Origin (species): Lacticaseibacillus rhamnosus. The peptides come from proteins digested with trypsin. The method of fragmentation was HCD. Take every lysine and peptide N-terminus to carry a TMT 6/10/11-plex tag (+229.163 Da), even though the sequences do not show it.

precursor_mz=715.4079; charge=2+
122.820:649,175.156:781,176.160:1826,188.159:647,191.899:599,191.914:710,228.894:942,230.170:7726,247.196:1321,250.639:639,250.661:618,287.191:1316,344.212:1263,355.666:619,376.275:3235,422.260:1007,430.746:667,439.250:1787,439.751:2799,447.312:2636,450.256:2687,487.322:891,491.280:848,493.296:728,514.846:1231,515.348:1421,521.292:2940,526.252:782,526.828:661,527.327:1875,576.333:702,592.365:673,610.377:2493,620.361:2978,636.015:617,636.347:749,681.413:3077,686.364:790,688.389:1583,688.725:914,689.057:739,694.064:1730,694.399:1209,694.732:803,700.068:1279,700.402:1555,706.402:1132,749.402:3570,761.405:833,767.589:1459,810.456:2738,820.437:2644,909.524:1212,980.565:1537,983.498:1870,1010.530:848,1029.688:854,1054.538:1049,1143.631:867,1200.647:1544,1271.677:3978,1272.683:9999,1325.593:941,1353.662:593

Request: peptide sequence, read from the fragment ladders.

A neutral mass of 1428.801 Da follows from the precursor at m/z 715.4079 with charge 2+.

y ions read from the C-terminal end; the starting point is water plus a proton (19.018):
y1 376.275: +357.257 = K(+229.16)
y2 447.312: +71.037 = A
y3 610.377: +163.065 = Y
y4 681.413: +71.036 = A
y5 810.456: +129.043 = E
y6 909.524: +99.068 = V
y7 980.565: +71.041 = A
y8 1143.631: +163.066 = Y
Subtracting the last y ion from MH+: 286.18 = G with the terminal +229.16

From the N-terminus, the b series, with one proton (1.007) as its origin:
b1 287.191: +286.184 = G with the terminal +229.16
b2 450.256: +163.065 = Y
b3 521.292: +71.036 = A
b4 620.361: +99.069 = V
b5 749.402: +129.041 = E
b6 820.437: +71.035 = A
b7 983.498: +163.061 = Y
b8 1054.538: +71.040 = A
How far from the last b ion to MH+ minus water? 357.26 = K(+229.16)

The peptide assignment is GYAVEAYAK, for which the calculated mass is 1428.802 Da.

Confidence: confident, 99%
Peak identities: 230.170 = cleaved tag, 287.191 = b_1, 376.275 = y_1, 422.260 = a_2, 447.312 = y_2, 450.256 = b_2, 493.296 = a_3, 521.292 = b_3, 592.365 = y_3-H2O, 610.377 = y_3, 620.361 = b_4, 681.413 = y_4, 706.402 = p-H2O(2+), 749.402 = b_5, 810.456 = y_5, 820.437 = b_6, 909.524 = y_6, 980.565 = y_7, 983.498 = b_7, 1054.538 = b_8, 1143.631 = y_8